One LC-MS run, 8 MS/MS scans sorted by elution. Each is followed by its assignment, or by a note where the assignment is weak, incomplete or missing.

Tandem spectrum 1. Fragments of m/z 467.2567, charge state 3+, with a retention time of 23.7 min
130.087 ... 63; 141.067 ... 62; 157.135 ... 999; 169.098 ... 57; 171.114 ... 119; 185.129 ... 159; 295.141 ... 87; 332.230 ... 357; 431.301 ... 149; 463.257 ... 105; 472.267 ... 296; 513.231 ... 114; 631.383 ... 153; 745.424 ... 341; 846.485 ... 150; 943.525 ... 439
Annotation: a2 = 157.14 | y8 = 943.53 | y2 = 332.23 | y6 = 745.42 | y8^2 = 472.27 | b2 = 185.13 | y5 = 631.38 | y3 = 431.30 | int. LG = 171.11 | int. PTNAE = 513.23 | y8-18^2 = 463.26 | y1-17 = 130.09
Peptide candidates:
1. ALGTNPTNAEVK(+57.02)K | 0.70
Observed mass: 1398.748 Da

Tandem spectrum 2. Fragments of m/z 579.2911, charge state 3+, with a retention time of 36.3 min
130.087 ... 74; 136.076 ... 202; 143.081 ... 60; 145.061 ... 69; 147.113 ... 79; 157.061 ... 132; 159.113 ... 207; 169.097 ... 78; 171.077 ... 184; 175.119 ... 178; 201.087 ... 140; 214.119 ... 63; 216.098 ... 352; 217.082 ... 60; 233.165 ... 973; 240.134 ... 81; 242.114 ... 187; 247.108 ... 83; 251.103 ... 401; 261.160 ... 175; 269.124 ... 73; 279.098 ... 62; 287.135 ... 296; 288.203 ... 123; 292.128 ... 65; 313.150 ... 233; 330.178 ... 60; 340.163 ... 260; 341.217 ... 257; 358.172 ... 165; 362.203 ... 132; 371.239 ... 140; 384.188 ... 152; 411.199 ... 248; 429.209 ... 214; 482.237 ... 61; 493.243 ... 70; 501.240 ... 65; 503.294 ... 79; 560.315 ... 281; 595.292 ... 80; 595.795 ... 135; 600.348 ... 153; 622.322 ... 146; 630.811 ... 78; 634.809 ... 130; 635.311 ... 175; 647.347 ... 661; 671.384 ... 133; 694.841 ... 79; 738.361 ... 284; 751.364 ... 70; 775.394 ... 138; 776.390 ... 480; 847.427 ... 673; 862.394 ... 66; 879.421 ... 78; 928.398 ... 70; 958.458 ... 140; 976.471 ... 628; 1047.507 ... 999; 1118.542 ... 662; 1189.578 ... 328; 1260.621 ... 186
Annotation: y12 = 1047.51 | a2 = 233.17 | y10 = 847.43 | y13 = 1118.54 | y8 = 647.35 | y11 = 976.47 | y9 = 776.39 | int. SGA = 216.10 | y14 = 1189.58 | int. SGAA = 287.14 | y18^2 = 738.36 | y7 = 560.32 | y15 = 1260.62 | b2 = 261.16 | int. AE = 201.09 | y4-18 = 371.24 | y11-18 = 958.46 | y14^2 = 595.29 | y1 = 147.11 | y17^2 = 694.84 | y6 = 503.29 | y15^2 = 630.81 | y1-17 = 130.09 | int. SG = 145.06 | int. FSG = 292.13 | int. AAA = 214.12 | int. AA = 143.08 | b3-18 = 330.18 | int. ES = 217.08
Peptide candidates:
1. LFSGAAAAAEAESGGGGGKK | 0.99
Observed mass: 1734.851 Da | Cleavage: one end was not made by the enzyme

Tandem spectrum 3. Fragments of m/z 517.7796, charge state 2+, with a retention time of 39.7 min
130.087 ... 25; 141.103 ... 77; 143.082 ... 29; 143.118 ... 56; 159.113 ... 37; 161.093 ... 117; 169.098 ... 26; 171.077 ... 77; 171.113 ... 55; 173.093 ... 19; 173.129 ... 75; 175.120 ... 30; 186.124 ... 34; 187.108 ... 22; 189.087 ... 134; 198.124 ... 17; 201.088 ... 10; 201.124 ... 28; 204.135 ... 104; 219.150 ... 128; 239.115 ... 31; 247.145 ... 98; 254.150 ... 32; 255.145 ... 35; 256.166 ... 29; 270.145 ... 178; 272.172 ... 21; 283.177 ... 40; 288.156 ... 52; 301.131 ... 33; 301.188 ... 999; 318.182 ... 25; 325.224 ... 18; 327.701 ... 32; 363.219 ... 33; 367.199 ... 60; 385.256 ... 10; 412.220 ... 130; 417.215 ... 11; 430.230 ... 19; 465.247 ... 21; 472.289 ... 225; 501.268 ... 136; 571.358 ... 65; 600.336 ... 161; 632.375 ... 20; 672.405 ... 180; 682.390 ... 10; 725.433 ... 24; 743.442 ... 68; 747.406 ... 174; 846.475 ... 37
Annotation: no ion series assigned
Peptide candidates: no confident match
Observed mass: 1033.545 Da

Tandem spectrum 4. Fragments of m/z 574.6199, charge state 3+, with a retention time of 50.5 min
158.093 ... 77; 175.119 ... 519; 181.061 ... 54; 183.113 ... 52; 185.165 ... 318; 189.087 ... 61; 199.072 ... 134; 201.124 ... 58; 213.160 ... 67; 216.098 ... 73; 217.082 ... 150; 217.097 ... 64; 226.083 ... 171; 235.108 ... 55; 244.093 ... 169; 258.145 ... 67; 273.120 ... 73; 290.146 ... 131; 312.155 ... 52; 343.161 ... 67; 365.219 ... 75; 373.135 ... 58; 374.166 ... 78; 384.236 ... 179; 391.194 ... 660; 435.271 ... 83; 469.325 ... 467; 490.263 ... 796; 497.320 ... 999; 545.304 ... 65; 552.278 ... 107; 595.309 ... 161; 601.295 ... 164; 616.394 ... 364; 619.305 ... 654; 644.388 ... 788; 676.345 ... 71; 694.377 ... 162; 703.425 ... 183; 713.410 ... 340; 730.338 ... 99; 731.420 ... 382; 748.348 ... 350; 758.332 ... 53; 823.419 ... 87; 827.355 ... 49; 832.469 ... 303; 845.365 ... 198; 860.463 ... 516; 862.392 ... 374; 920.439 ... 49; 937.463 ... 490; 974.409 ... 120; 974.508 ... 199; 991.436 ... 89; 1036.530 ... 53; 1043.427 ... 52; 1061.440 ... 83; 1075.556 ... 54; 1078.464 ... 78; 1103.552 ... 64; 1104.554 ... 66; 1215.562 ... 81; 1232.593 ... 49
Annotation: b4 = 497.32 | y4 = 490.26 | b5 = 644.39 | y3 = 391.19 | y5 = 619.31 | y1 = 175.12 | b7 = 860.46 | a4 = 469.33 | b6 = 731.42 | y7 = 862.39 | a5 = 616.39 | y6 = 748.35 | b6-18 = 713.41 | a7 = 832.47 | b8 = 974.51 | y7-17 = 845.37 | a6 = 703.43 | b3 = 384.24 | int. EN-18 = 226.08 | int. EN = 244.09 | y5-18 = 601.30 | int. SE = 217.08 | int. SE-18 = 199.07 | y2 = 290.15 | y8-17 = 974.41 | b9^2 = 552.28 | y6-18 = 730.34 | y8 = 991.44 | y9-17 = 1061.44 | b10-17 = 1215.56 | y3-17 = 374.17 | y9 = 1078.46 | y1-17 = 158.09 | y2-17 = 273.12 | int. EN-28 = 216.10 | b9 iso1 = 1104.55 | int. FS-18 = 217.10 | b9 = 1103.55 | int. SE-28 = 189.09 | int. VT = 201.12 | int. ENE = 373.14 | int. FS = 235.11 | a9 = 1075.56 | int. VT-18 = 183.11 | b10 = 1232.59
Peptide candidates:
1. (+57.02)-RIGIFSENEEVTDR | 0.70
Observed mass: 1720.838 Da

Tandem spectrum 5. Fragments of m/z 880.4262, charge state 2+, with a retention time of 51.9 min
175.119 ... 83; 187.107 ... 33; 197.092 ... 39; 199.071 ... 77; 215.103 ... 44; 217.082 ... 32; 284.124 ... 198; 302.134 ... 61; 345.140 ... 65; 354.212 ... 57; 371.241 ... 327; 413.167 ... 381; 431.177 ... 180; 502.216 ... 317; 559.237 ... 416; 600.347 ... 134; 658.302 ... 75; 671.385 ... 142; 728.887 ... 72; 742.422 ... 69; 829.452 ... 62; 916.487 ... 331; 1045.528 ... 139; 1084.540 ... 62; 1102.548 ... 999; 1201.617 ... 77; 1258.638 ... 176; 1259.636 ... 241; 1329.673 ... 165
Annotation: y11 = 1102.55 | b6 = 559.24 | b4-18 = 413.17 | y9 = 916.49 | y3 = 371.24 | b5 = 502.22 | y13 iso1 = 1259.64 | b3-18 = 284.12 | b4 = 431.18 | y13 = 1258.64 | y14 = 1329.67 | y6 = 671.39 | y10 = 1045.53 | y5 = 600.35 | y1 = 175.12 | y12 = 1201.62 | int. SE-18 = 199.07 | b7 = 658.30 | y7 = 742.42 | int. SEAG = 345.14 | y8 = 829.45 | y11-18 = 1084.54 | b3 = 302.13 | y3-17 = 354.21 | b2 = 215.10 | b2-18 = 197.09 | a2 = 187.11 | int. SE = 217.08
Peptide candidates:
1. (+27.99)-SVSEAGVGESSAATQPVR | 0.90
Observed mass: 1758.838 Da

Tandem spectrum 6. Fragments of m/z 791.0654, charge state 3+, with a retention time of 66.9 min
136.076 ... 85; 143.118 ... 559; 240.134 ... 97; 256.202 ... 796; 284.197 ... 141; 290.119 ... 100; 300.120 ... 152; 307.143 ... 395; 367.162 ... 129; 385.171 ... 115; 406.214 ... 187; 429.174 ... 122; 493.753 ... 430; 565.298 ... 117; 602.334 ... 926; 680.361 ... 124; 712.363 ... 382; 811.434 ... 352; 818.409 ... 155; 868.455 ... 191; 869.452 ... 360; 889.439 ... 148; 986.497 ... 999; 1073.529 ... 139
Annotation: y9 = 986.50 | y5 = 602.33 | a2 = 256.20 | a1 = 143.12 | y9^2 = 493.75 | y2 = 307.14 | b6 = 712.36 | b7 = 811.43 | b8 = 868.46 | y3 = 406.21 | y7 = 818.41 | y8 = 889.44 | b2 = 284.20 | y10 = 1073.53 | int. AQND = 429.17 | int. PASE = 385.17 | y2-17 = 290.12
Peptide candidates:
1. (+57.02)-IIAQNDVGLSETSPASEPVVC(+57.02)K | 0.70
Observed mass: 2370.174 Da

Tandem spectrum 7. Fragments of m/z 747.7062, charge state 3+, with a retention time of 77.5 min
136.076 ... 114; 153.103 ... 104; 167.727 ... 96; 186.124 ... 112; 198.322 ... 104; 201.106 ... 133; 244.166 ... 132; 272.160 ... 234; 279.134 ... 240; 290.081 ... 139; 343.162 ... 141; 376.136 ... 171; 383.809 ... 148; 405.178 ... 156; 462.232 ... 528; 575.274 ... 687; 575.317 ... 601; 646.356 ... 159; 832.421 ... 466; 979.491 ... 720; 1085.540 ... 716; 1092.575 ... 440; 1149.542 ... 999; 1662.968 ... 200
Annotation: y10 = 1149.54 | b7 = 979.49 | y10-64 = 1085.54 | y10^2 = 575.27 | b4 = 575.32 | y4 = 462.23 | b6 = 832.42 | b8 = 1092.58 | int. AIS = 272.16 | int. PMM(+15.99) = 376.14 | y6 = 646.36 | int. FEQ = 405.18 | b1 = 186.12
Peptide candidates:
1. (+57.02)-KIEFEQFLPMM(+15.99)QAISNNK | 0.20
2. (+57.02)-KIEFEQFLPM(+15.99)MQAISNNK | 0.15
The doubt is over which residue is modified.
Observed mass: 2240.097 Da

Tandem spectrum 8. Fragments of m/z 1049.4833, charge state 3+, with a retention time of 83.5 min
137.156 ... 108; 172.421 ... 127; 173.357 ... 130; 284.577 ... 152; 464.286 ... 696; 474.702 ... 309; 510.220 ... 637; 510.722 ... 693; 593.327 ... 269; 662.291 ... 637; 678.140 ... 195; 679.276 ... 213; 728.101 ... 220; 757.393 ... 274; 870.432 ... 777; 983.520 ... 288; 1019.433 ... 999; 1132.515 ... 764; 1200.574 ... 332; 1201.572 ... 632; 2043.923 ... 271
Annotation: no ion series assigned
Peptide candidates: none found
Observed mass: 3145.428 Da

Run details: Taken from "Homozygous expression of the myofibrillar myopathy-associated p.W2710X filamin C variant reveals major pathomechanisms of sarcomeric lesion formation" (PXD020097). The sample under study is from Mus musculus. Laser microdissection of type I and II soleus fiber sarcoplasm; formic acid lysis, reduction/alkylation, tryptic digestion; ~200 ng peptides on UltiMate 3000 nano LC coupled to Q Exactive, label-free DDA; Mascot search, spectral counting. Sample details: material: soleus muscle fiber sarcoplasm, laser-microdissected; extract: tryptic digest. The digestion used trypsin. Instrument: Q Exactive.